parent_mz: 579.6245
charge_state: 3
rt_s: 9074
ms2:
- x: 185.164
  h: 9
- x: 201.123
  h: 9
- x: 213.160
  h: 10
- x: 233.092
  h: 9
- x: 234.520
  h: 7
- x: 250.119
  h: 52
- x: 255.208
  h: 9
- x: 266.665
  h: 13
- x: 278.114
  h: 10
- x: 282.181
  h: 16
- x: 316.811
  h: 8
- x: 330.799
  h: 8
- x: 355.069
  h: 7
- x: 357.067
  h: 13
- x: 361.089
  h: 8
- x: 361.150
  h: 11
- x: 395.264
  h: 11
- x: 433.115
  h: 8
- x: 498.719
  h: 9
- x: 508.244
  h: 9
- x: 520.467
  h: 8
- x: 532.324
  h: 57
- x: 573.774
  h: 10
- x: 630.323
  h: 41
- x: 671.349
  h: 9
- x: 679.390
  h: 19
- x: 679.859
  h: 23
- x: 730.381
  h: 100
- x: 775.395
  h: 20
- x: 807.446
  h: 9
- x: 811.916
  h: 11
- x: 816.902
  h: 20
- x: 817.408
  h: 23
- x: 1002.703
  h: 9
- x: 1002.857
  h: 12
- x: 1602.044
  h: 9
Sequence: NYTVITSEQFPFIR with a sodium ion in place of a proton (+21.982 Da) (unlocalised)
Estimated probability: 0.90
Next best: n/a
Source protein: Small ribosomal subunit protein uS8 (rpsH, P59031)
Protein's organism: Chlorobaculum tepidum
Measured neutral mass: 1735.852 Da
What each peak is: 730.381 y12(2+), 532.324 y4, 250.119 a2, 630.323 y10(2+), 679.859 y11(2+), 679.390 y5, 266.665 y4(2+), 811.916 y13(2+), 361.150 b3-H2O, 278.114 b2, 213.160 int VI, 573.774 y9(2+), 671.349 y11-NH3(2+), 807.446 y6, 201.123 int TV, 185.164 int VI-CO

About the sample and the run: The sample derives from Chlorobaculum tepidum TLS. Experimental condition: material: whole cell lysate; time: 40 hours post incubation. Proteins were proteolysed with trypsin. Tandem mass spectra were obtained by HCD.